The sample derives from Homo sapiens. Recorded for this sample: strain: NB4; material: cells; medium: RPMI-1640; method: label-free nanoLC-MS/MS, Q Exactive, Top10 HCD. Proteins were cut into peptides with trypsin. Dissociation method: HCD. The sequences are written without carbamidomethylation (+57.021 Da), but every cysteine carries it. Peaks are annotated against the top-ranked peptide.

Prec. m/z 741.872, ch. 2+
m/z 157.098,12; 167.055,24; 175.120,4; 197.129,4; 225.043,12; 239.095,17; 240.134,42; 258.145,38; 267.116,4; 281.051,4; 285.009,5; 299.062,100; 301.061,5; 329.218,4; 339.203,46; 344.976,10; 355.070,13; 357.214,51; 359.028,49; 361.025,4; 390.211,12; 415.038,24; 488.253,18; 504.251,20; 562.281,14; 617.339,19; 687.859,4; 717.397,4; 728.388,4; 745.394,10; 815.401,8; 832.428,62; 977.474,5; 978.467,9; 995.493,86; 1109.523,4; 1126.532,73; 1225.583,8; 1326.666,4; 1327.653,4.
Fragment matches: 175.12 is y1+; 390.21 is y4+; 504.25 is y5+; 617.34 is y6+; 745.39 is y7+; 832.43 is y8+; 995.49 is y9+; 1126.53 is y10+; 157.10 is b1+; 258.15 is b2+; 357.21 is b3+; 488.25 is b4+; 815.40 is y8-NH3+; 977.47 is y9-H2O+; 978.47 is y9-NH3+; 240.13 is b2-H2O+; 339.20 is b3-H2O+; 329.22 is a3+
Top hit: [+43.0058]-LTVMYSQINGASR - confident, 99%
PTMs: carbamylation on the N-terminus; Formula: C62H103N19O21S; Calculated monoisotopic mass: 1481.7297 Da; Share of listed intensity explained: 62%; Bonds covered: 10 of 12; Protein match: E3 ubiquitin/ISG15 ligase TRIM25 (TRIM25, Q14258); Protein positions: 206-218; Taxon: Homo sapiens; Observed mass: 1481.729 Da; Order not shown by the fragments: G10-S12